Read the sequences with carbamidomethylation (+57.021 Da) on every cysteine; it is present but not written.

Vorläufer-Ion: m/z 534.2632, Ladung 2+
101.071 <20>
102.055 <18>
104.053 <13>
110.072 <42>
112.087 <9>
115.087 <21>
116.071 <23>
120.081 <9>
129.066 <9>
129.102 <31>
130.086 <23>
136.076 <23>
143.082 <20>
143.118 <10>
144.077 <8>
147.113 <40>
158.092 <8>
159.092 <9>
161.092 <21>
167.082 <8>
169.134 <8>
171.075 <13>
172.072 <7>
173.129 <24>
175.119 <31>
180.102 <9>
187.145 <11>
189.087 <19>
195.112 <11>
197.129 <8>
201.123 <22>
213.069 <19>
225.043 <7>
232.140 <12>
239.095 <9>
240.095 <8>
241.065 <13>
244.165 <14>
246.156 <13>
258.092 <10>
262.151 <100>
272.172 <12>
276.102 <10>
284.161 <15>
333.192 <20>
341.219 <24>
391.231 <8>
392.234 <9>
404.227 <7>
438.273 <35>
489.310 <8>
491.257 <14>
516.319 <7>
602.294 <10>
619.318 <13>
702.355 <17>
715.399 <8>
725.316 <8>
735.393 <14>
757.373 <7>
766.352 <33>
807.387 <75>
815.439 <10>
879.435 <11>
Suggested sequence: STIM(+15.99)QSAWK
Match confidence: 99%
Mods: oxidation on M4; Chemical formula: C46H74N12O15S; Mass error: +0.1 ppm; Explained intensity: 31%; Bonds covered: 7 of 8; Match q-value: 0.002; Termini: one end was not made by the enzyme
Peak annotations: 101.071 is immonium Q, 104.053 is immonium M, 129.102 is y1-18, 130.086 is y1-17, 147.113 is y1, 159.092 is immonium W, 161.092 is a2, 171.075 is b2-18, 189.087 is b2, 284.161 is b3-18, 333.192 is y2, 404.227 is y3, 491.257 is y4, 602.294 is y5-17, 619.318 is y5, 702.355 is y6-64, 766.352 is y6, 815.439 is y7-64, 879.435 is y7

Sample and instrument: Enzymatic digestion was performed using trypsin. Peptides were fragmented with HCD and the spectra were recorded on Q Exactive HF.